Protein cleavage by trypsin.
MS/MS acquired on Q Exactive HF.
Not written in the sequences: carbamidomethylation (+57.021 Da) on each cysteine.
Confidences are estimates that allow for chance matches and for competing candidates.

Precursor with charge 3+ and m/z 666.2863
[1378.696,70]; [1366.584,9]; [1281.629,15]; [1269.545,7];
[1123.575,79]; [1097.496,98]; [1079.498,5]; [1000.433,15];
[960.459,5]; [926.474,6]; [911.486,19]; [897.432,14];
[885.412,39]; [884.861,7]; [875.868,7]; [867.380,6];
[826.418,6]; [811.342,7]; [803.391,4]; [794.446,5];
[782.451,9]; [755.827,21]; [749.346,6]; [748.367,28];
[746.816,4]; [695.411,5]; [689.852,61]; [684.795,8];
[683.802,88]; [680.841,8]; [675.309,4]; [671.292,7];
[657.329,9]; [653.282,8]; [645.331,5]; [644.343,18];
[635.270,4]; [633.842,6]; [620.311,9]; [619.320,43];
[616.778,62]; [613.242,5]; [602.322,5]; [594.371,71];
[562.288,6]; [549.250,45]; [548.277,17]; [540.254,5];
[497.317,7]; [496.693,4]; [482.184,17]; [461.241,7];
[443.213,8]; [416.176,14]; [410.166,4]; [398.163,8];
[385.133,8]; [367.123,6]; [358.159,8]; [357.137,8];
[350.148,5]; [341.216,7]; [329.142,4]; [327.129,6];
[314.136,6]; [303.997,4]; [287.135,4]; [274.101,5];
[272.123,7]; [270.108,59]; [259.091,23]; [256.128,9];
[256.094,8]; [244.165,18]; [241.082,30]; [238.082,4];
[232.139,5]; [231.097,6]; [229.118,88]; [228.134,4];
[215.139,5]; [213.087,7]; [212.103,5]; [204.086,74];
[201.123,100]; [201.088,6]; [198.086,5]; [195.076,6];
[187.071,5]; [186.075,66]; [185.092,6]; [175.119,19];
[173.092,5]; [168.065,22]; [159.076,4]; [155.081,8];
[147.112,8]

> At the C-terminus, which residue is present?
Arginine, i.e. R.

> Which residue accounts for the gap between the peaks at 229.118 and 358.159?
The spacing of 129.041 matches glutamate (E), whose residue mass is 129.043.

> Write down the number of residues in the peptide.
It has 19 residues.

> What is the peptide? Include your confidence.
{"VEEEGSPGDPDHEASTQGR": "99%"}

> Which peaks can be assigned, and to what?
175.119 y1
232.139 y2
461.241 y4
548.277 y5
619.320 y6
748.367 y7
885.412 y8
443.213 y8^2
1000.433 y9
1097.496 y10
549.250 y10^2
1269.545 y12
635.270 y12^2
1366.584 y13
683.802 y13^2
755.827 y15^2
884.861 y17^2
229.118 b2
358.159 b3
1079.498 y10-18
540.254 y10-18^2
746.816 y15-18^2
811.342 y16-18^2
875.868 y17-18^2
613.242 b6-18
201.123 a2
256.094 EGS-18 internal
270.108 PGD internal
274.101 EGS internal
287.135 TQG internal
357.137 SPGD internal
385.133 GDPD internal
482.184 PGDPD internal

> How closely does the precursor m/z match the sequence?
m/z calculated: 666.2875. Resulting error: -1.8 ppm.

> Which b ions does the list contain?
b2 and b3.

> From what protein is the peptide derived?
Opioid growth factor receptor (OGFR, Q9NZT2), residues 310 to 328.

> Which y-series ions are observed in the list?
y1, y2, y4, y5, y6, y7, y8, y9, y10, y12, y13, y15 and y17.